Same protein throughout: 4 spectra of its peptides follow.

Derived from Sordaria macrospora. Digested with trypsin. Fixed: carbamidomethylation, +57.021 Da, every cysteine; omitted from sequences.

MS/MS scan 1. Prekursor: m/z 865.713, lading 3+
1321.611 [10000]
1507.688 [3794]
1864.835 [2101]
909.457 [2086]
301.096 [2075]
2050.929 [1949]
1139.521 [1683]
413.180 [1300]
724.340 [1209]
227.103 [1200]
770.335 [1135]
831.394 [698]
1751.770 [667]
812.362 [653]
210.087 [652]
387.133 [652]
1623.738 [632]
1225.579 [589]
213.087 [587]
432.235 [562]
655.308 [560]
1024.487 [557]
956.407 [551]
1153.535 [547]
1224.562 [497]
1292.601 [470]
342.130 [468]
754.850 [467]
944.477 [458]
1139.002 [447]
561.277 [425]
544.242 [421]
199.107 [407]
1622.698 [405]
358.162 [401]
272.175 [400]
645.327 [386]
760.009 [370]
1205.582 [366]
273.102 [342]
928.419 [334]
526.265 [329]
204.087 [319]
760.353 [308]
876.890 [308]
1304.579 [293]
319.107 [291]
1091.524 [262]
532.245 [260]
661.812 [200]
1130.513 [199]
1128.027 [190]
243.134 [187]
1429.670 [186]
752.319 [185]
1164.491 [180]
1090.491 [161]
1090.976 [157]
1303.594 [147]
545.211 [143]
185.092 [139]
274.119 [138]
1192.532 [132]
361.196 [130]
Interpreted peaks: 1321.611 y11, 1507.688 y12, 1864.835 y15, 909.457 y7, 301.096 b3-H2O, 2050.929 y16, 413.180 PEW internal, 724.340 y5, 227.103 PE internal, 770.335 PEWLED internal, 1751.770 y14, 387.133 CPE internal, 432.235 y3, 655.308 PEWLE internal, 1024.487 y8, 1153.535 y9, 1224.562 y10, 1139.002 y18 2+, 561.277 y4, 544.242 y4-NH3, 199.107 PE-CO internal, 1622.698 y13, 358.162 LED internal, 526.265 PEWL internal, 1304.579 y11-NH3, 319.107 b3, 1130.513 y18-NH3 2+, 243.134 LE internal, 1090.491 y17 2+, 1303.594 y11-H2O, 545.211 b5, 361.196 y2
What it could be: {"GTCPEWLEDWPAEDGKYEAWR": 0.99}

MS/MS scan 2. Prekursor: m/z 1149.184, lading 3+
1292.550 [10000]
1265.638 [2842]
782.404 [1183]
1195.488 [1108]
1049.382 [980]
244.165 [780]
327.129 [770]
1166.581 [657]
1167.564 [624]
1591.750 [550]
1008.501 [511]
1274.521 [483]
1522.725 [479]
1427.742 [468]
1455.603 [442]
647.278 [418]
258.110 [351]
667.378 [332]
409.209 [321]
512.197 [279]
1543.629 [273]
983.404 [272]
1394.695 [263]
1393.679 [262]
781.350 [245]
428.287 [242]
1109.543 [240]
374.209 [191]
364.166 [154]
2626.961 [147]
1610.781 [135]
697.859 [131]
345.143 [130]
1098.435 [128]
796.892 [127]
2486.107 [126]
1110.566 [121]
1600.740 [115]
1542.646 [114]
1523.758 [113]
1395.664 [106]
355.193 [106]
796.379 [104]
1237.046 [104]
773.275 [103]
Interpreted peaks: 1292.550 y11, 1265.638 b12, 782.404 b7, 1195.488 y10, 244.165 y2, 1166.581 b11, 1591.750 b15-H2O, 1008.501 b9, 1274.521 y11-H2O, 1522.725 b14, 1455.603 y12, 667.378 b6, 409.209 PPVD internal, 512.197 PPDSD internal, 983.404 y8, 1393.679 b13, 781.350 y6, 1109.543 b10, 374.209 b3, 1098.435 y9, 1542.646 y13, 355.193 y3-H2O
What it could be: {"LPYPPVDPETGVQESFFSYPPDSDTCFEPK": 0.98}

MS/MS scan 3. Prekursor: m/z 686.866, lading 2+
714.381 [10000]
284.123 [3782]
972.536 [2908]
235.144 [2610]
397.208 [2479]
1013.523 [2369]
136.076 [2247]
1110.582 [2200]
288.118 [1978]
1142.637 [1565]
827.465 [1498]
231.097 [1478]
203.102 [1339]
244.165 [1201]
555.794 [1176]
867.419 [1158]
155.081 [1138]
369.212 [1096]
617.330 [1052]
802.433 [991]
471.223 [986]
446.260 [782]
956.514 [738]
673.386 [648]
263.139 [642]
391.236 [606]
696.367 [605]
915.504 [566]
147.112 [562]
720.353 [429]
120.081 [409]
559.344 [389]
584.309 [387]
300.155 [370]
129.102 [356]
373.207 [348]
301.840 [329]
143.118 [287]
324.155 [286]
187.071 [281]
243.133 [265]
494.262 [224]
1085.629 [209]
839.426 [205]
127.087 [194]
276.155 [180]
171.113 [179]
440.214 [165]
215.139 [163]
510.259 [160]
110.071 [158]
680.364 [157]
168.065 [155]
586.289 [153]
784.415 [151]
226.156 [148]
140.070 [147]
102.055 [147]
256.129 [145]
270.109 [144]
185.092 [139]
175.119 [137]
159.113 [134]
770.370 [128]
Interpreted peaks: 714.381 y6, 284.123 PGE internal, 235.144 a2, 397.208 PGEL internal, 1013.523 y9, 136.076 imm. Y, 1110.582 y10, 827.465 y7, 244.165 y2, 555.794 y10 2+, 155.081 PG internal, 617.330 y5, 471.223 PPEF internal, 956.514 y8, 263.139 b2, 391.236 y3, 696.367 y6-H2O, 147.112 y1, 120.081 imm. F, 300.155 GEL internal, 129.102 y1-H2O, 324.155 PPE internal, 187.071 GE internal, 243.133 EL internal, 494.262 PGELP internal, 127.087 PG-CO internal, 215.139 EL-CO internal, 226.156 y2-H2O, 102.055 imm. E
What it could be: {"VYPGELPPEFPK": 0.90}

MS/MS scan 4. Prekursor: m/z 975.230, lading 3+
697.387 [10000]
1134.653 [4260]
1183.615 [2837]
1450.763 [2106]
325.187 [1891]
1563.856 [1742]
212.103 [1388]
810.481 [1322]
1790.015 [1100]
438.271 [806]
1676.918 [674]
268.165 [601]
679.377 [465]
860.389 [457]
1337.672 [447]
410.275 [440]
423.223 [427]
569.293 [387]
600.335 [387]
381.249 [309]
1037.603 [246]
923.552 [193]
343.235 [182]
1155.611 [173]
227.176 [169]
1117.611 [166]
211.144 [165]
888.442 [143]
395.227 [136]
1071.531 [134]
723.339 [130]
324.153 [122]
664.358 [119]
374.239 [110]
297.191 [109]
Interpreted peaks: 697.387 y6, 1134.653 y10, 1183.615 b10, 1450.763 b13, 325.187 LPN internal, 1563.856 b14, 212.103 PN internal, 810.481 y7, 1790.015 b16, 438.271 ILPN internal, 1676.918 b15, 268.165 LPG internal, 679.377 y6-H2O, 860.389 b7, 1337.672 b12, 423.223 PPEV internal, 600.335 y5, 381.249 LLPG internal, 1037.603 y9, 923.552 y8, 1155.611 a10, 227.176 LL internal, 1117.611 y10-NH3, 211.144 PI internal, 723.339 b6, 324.153 PPE internal, 374.239 y3
What it could be: {"DAPIYYHPLLPGLLILPNIIPPEVQK": 0.99}

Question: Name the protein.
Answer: mRNA N(6)-methyladenine demethylase (SMACR_03476, A0A8S8ZQA7).

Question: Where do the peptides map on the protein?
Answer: DAPIYYHPLLPGLLILPNIIPPEVQK (82-107), LPYPPVDPETGVQESFFSYPPDSDTCFEPK (133-162), VYPGELPPEFPK (195-206), GTCPEWLEDWPAEDGKYEAWR (321-341).

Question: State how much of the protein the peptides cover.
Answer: Covered: 89 of 358 residues = 25%.